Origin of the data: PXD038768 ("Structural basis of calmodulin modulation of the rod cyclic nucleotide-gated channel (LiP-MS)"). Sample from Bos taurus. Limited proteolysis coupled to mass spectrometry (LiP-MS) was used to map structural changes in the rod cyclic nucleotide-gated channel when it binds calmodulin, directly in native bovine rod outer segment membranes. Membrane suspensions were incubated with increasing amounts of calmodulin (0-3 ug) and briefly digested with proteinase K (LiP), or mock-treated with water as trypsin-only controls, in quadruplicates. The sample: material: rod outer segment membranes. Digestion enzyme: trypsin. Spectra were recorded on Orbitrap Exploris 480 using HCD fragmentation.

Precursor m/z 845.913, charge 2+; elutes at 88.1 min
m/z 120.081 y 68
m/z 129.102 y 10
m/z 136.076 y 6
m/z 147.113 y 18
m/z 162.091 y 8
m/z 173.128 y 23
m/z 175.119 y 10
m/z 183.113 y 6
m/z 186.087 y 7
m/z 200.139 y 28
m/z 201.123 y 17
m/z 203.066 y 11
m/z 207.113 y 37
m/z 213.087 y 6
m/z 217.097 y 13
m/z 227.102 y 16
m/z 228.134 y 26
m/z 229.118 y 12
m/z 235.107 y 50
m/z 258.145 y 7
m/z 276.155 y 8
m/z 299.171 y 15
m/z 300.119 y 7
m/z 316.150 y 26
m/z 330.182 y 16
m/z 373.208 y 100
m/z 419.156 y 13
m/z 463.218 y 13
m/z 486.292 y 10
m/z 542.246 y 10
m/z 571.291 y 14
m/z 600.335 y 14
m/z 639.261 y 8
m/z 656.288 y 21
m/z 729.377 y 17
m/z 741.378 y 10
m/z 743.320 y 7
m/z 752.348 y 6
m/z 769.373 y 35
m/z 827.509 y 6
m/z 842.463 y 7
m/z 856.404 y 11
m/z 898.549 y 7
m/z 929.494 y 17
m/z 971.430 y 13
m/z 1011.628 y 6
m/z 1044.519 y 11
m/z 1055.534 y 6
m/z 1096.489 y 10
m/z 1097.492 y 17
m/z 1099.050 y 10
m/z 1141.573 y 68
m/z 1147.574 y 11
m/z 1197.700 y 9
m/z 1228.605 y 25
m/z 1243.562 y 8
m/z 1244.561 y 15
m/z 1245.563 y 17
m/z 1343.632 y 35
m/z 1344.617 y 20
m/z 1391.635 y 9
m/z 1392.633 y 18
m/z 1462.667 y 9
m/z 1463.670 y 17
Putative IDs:
  FSIDSPDSLENIPEK (firm)
Chemical formula: C74H115N17O28
Theoretical neutral mass: 1689.8097 Da
Share of listed intensity explained: 69%
Bond coverage: 13 of 14
Precursor neutral mass: 1689.811 Da
Order not fixed by the main ion series: F1-S2
Peak annotations:
147.11: y1
276.16: y2
373.21: y3
486.29: y4
600.34: y5
729.38: y6
842.46: y7
929.49: y8
1044.52: y9
1141.57: y10
571.29: y10(2+)
1228.61: y11
1343.63: y12
235.11: b2
463.22: b4
129.10: y1-H2O
258.15: y2-H2O
217.10: b2-H2O
330.18: b3-H2O
207.11: a2
173.13: int(SI-CO)
183.11: int(SI-H2O)
200.14: int(NI-CO)
201.12: int(SI)
203.07: int(DS)
213.09: int(PD)
227.10: int(PE)
228.13: int(NI)
229.12: int(ID)
300.12: int(DSP)
316.15: int(SID)
542.25: int(PDSLE)
656.29: int(PDSLEN)
120.08: imm. F